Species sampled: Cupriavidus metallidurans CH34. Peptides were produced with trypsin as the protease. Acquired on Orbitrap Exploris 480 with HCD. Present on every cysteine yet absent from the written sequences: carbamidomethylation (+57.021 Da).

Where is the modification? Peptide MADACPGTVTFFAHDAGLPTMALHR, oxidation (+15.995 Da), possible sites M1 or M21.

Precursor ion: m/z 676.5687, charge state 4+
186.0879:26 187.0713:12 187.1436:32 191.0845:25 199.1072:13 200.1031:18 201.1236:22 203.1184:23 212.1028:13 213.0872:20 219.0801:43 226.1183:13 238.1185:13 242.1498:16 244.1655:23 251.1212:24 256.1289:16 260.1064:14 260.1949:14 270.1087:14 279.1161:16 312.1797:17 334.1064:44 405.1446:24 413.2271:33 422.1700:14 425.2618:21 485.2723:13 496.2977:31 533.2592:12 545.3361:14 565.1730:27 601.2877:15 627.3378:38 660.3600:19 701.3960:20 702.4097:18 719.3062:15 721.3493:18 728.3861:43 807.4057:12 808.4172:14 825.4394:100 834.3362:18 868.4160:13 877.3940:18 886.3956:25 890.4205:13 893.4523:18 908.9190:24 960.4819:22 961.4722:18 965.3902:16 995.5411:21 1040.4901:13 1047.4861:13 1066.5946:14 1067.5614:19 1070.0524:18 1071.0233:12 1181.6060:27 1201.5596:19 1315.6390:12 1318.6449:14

b3 at 334.1064, y6 at 728.3861 and y7 at 825.4394 will fit M1 but will not fit M21. The modified site is M1, giving M(+15.99)ADACPGTVTFFAHDAGLPTMALHR.

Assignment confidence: 0.99
Fragment annotation:
187.0713 int(AD)
191.0845 a2
199.1072 int(PT)
201.1236 int(TV)
219.0801 b2
238.1185 int(PGT-H2O)
242.1498 int(AGL)
256.1289 int(PGT)
270.1087 b3-CH4SO
312.1797 y2
334.1064 b3
405.1446 b4
413.2271 y7^2+
425.2618 y3
496.2977 y4
565.1730 b5
627.3378 y5
728.3861 y6
808.4172 y7-NH3
825.4394 y7
995.5411 y9
1066.5946 y10
1070.0524 y20^2+
1181.6060 y11